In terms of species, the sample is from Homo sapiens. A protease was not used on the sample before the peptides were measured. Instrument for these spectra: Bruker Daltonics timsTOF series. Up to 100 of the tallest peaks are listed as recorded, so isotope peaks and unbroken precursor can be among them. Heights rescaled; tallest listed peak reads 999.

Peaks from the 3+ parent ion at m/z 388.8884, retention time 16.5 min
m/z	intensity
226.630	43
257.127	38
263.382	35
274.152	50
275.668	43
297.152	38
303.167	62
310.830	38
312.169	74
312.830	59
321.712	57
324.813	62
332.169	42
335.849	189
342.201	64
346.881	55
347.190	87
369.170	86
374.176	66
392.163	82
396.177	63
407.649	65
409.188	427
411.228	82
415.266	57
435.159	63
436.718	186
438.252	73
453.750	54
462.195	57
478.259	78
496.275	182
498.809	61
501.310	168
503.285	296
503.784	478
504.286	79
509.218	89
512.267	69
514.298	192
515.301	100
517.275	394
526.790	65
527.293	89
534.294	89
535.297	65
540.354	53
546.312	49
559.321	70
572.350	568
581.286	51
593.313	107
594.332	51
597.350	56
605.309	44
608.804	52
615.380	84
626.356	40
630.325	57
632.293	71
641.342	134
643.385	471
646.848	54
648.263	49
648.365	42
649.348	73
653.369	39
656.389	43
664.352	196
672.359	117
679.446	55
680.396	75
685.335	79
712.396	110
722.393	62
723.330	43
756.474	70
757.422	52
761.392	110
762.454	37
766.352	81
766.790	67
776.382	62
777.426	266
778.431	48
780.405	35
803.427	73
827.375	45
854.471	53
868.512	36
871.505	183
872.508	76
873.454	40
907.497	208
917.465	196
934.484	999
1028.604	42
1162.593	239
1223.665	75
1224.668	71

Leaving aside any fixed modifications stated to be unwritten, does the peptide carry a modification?
The answer is no.

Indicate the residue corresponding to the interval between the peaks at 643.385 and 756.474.
Spacing 113.089 -> leucine or isoleucine (L/I), residue mass 113.084.

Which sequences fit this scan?
HRDLAARNVL
Assignment confidence: 0.90
Could also be: HRDIAARNVL, 0.10
Leucine and isoleucine cannot be told apart here.

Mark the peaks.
{"297.152": "b5++", "392.163": "b3-NH3+", "409.188": "b3+", "501.310": "y4+", "514.298": "y9++", "517.275": "b9++", "572.350": "y5+", "593.313": "b5+", "626.356": "y6-NH3+", "643.385": "y6+", "664.352": "b6+", "756.474": "y7+", "803.427": "b7-NH3+", "854.471": "y8-NH3+", "871.505": "y8+", "872.508": "y8+ iso1", "917.465": "b8-NH3+", "934.484": "b8+"}

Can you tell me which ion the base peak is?
m/z 934.484: b8+, the first 8 residues (HRDLAARN), charge 1+.

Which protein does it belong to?
Epidermal growth factor receptor (EGFR, P00533), residues 835 to 844 (shared; other genes: 19).